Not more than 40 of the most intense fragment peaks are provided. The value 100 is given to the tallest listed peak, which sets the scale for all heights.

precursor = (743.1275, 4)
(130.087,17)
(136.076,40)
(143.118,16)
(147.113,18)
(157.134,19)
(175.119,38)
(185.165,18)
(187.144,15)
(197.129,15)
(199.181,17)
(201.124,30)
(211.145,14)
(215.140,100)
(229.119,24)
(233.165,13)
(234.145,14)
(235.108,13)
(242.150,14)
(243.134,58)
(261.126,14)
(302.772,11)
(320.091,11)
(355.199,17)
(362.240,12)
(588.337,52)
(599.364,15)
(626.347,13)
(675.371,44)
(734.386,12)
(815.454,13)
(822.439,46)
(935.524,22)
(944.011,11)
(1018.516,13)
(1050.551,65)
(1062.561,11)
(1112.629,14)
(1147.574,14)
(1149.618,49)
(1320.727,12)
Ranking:
- IEDGFSLKEQLQDM[+15.9949]GLVDLFSPEKSK, probability 0.90
Calculated monoisotopic mass: 2968.4740 Da | Matched intensity: 64% | Residues whose order the peaks leave open: I1-E2, D3-Q10, L11-L16, P22-E23
Assigned peaks:
(130.087,17) [y1-NH3+]
(136.076,40) [?]
(143.118,16) [?]
(147.113,18) [y1+]
(157.134,19) [?]
(175.119,38) [?]
(185.165,18) [?]
(187.144,15) [?]
(197.129,15) [?]
(199.181,17) [?]
(201.124,30) [int SL]
(211.145,14) [?]
(215.140,100) [a2+]
(229.119,24) [int DL]
(233.165,13) [?]
(234.145,14) [y2+]
(235.108,13) [int FS]
(242.150,14) [int QL]
(243.134,58) [b2+]
(261.126,14) [?]
(302.772,11) [?]
(320.091,11) [int DM[+15.9949]G]
(355.199,17) [int PEK]
(362.240,12) [y3+]
(588.337,52) [y5+]
(599.364,15) [?]
(626.347,13) [?]
(675.371,44) [y6+]
(734.386,12) [?]
(815.454,13) [?]
(822.439,46) [y7+]
(935.524,22) [y8+]
(944.011,11) [?]
(1018.516,13) [?]
(1050.551,65) [y9+]
(1062.561,11) [?]
(1112.629,14) [?]
(1147.574,14) [b10+]
(1149.618,49) [y10+]
(1320.727,12) [?]

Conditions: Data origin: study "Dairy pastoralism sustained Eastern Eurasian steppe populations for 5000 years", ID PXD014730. Organism: Homo sapiens. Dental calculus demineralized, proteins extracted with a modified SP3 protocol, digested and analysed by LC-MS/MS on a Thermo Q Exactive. Cleaved with trypsin. The instrument used was Q Exactive.